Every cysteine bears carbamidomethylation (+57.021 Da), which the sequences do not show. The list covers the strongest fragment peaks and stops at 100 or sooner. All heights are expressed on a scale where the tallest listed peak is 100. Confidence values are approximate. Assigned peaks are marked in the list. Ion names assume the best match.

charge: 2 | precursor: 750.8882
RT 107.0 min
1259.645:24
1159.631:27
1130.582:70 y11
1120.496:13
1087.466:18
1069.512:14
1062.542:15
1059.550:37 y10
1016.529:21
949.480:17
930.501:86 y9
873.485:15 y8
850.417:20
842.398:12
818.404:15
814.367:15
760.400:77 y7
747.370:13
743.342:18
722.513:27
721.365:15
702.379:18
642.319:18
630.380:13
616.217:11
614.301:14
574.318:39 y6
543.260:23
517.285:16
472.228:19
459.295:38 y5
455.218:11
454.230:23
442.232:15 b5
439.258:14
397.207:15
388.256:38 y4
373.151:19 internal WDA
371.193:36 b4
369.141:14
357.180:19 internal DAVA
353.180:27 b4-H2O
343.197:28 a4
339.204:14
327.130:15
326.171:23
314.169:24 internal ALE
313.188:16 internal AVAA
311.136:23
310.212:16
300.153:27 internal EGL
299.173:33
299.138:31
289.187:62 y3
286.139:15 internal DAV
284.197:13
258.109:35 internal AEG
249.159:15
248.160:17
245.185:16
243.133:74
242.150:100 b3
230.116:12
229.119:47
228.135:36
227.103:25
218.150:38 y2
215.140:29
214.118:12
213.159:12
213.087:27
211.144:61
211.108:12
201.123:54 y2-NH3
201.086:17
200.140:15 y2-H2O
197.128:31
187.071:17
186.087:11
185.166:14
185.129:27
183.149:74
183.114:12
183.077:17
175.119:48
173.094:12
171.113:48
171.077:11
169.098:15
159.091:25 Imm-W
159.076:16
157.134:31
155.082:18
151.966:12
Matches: {"GALEAEGLWDAVAAK": "confident, 99%"}
Modified residues: none
Formula: C67H105N17O22
Calculated monoisotopic mass: 1499.7620 Da
Precursor mass error: -0.1 ppm
Matched intensity: 39%
Cleavages seen: 11 of 14
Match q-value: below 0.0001
Taxon: Cupriavidus metallidurans
Measured neutral mass: 1499.762 Da
Residues whose order the peaks leave open: G1-L3, A14-K15

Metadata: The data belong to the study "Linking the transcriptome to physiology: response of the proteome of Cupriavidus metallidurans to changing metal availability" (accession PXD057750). Organism: Cupriavidus metallidurans CH34. Recorded for this sample: medium: Tris-buffered mineral salt medium with sodium gluconate. The peptides result from digestion with trypsin. Peptides were fragmented with HCD and the spectra were recorded on Orbitrap Exploris 480.